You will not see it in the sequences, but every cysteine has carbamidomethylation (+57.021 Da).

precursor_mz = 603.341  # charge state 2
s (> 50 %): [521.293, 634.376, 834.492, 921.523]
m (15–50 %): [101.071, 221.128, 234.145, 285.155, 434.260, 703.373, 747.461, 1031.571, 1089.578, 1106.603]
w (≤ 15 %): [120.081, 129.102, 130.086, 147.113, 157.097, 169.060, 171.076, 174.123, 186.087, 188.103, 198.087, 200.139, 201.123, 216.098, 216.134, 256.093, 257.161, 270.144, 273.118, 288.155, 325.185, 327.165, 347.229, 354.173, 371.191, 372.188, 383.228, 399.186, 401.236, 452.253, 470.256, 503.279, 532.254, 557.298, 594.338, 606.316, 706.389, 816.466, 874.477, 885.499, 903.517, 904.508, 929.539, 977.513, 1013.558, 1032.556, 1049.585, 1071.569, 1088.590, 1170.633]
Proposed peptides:
1) VGQSSLLSSLSK (prob. 99%)
Modifications: none
Monoisotopic mass: 1204.6663 Da
Intensity explained: 77%
Cleavages seen: 11 of 11
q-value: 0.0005
Marked peaks:
101.071  Q immonium
129.102  a2
130.086  y1-NH3
147.113  y1
157.097  b2
186.087  int. GQ
188.103  int. QS-CO
198.087  int. QS-H2O
201.123  int. SL
216.098  int. QS
216.134  y2-H2O
234.145  y2
257.161  a3
270.144  int. SSL-H2O
273.118  int. GQS
285.155  b3
288.155  int. SSL
347.229  y3
354.173  b4-H2O
372.188  b4
401.236  int. SSLL
434.260  y4
503.279  y5-H2O
521.293  y5
594.338  precursor-H2O(2+)
634.376  y6
747.461  y7
834.492  y8
903.517  y9-H2O
921.523  y9
1031.571  y10-H2O
1032.556  y10-NH3
1049.585  y10
1088.590  y11-H2O
1089.578  y11-NH3
1106.603  y11

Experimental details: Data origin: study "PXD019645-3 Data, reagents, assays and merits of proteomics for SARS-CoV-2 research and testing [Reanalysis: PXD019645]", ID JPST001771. Sample details: material: cells. The protein sample was treated with trypsin for digestion. MS used: Orbitrap Fusion Lumos.